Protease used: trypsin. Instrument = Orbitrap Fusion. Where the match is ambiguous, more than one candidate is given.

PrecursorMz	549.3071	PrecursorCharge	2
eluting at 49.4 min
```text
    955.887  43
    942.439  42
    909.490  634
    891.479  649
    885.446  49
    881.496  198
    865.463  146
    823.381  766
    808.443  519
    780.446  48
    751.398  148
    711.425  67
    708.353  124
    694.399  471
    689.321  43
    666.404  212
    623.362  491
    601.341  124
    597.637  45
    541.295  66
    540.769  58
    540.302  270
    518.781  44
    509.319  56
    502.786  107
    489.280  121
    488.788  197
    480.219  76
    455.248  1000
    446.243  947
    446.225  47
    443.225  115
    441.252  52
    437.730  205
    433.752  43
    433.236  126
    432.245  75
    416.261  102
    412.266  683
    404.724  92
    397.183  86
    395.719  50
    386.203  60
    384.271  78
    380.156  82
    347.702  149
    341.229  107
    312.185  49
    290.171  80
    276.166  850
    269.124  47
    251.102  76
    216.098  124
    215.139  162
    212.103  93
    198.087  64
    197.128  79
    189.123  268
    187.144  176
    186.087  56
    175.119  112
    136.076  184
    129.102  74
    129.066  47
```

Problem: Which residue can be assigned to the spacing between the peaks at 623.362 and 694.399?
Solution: For a gap of 71.037, the match is alanine (A), with residue mass 71.037.

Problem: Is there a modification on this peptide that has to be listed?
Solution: Negative.

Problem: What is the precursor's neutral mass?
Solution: Using (m/z − 1.00728) × 2, the mass is 1096.600 Da.

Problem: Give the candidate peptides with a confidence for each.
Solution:
- RLAAPNANTLG 99%

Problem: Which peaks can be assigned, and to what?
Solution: y2 at 189.123, y3 at 290.171, b3 at 341.229, b4 at 412.266, b5 at 509.319, b6 at 623.362, b6 2+ at 312.185, b7 at 694.399, b7 2+ at 347.702, b8 at 808.443, b8 2+ at 404.724, b9 at 909.490, b9 2+ at 455.248, y4-H2O at 386.203, b8-H2O 2+ at 395.719, b9-H2O at 891.479, b9-H2O 2+ at 446.243, b10-H2O 2+ at 502.786, a4 at 384.271, a7 at 666.404, a8 at 780.446, a9 at 881.496, prec-H2O 2+ at 540.302, int(NA) at 186.087, int(TL-CO) at 187.144, int(TL-H2O) at 197.128, int(NT-H2O) at 198.087, int(PN) at 212.103, int(TL) at 215.139, int(NT) at 216.098, int(PNAN) at 397.183

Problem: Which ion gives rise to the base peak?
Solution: The peak at m/z 455.248 is assigned to b9 2+, which represents the first 9 residues (RLAAPNANT), charge 2+.